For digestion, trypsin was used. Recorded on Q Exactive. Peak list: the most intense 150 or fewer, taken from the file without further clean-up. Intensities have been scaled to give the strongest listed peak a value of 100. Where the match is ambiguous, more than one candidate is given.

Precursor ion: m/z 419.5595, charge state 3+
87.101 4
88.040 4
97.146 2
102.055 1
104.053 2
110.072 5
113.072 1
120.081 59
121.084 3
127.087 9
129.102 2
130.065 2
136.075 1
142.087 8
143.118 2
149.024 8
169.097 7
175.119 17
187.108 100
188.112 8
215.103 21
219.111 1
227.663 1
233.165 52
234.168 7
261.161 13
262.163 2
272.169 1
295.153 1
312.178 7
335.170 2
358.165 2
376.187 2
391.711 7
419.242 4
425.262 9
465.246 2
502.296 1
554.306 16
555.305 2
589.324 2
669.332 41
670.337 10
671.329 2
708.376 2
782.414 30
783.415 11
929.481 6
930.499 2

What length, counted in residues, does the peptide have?
Residues: 10.

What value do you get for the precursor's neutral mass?
1255.657 Da [(m/z − 1.00728) × 3].

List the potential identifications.
- DVLFIDEIHR [99%]

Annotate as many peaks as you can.
- 175.119: y1
- 312.178: y2
- 425.262: y3
- 554.306: y4
- 669.332: y5
- 335.170: y5(2+)
- 782.414: y6
- 391.711: y6(2+)
- 929.481: y7
- 465.246: y7(2+)
- 215.103: b2
- 295.153: y2-NH3
- 88.040: a1
- 187.108: a2
- 233.165: internal LF-CO
- 261.161: internal LF
- 376.187: internal FID
- 102.055: immonium E
- 110.072: immonium H
- 120.081: immonium F
- 121.084: immonium F+i
- 188.112: a2+i
- 234.168: internal LF-CO+i
- 262.163: internal LF+i
- 555.305: y4+i
- 670.337: y5+i
- 783.415: y6+i

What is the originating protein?
Holliday junction branch migration complex subunit RuvB (ruvB, A1AZW1), residues 107 to 116.